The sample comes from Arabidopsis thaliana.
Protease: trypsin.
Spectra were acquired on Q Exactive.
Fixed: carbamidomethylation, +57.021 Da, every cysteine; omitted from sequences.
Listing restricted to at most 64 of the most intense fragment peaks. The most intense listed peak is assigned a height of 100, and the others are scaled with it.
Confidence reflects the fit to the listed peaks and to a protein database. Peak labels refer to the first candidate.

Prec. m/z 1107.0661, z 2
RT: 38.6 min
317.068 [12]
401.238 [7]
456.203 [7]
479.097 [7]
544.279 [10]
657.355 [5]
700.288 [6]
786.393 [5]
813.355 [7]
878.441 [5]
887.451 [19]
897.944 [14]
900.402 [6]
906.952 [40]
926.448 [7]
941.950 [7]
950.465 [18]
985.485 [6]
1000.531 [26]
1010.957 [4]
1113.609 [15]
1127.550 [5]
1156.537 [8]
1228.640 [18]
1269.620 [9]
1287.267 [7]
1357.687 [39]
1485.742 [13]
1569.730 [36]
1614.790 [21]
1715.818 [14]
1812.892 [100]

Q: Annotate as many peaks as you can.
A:
- 1812.892: y16
- 906.952: y16^2
- 1357.687: y12
- 1000.531: y9
- 1614.790: y14
- 887.451: y8
- 950.465: y17^2
- 1228.640: y11
- 1113.609: y10
- 897.944: y16-H2O^2
- 1715.818: y15
- 1485.742: y13
- 544.279: y5
- 401.238: b4
- 941.950: y17-NH3^2
- 456.203: y4-NH3
- 985.485: b9
- 786.393: y7
- 657.355: y6

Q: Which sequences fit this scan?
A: VTLSPTEQEDIITELANDPK, firm, 99%

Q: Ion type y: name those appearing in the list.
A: y5, y6, y7, y8, y9, y10, y11, y12, y13, y14, y15, y16 and y17.

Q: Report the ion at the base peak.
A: Identity of m/z 1812.892: y16 - the last 16 residues (PTEQEDIITELANDPK), charge 1+.

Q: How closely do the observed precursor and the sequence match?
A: Taking 1107.0628 as the calculated m/z, the error equals +3.0 ppm.

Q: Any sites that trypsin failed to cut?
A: No site was missed.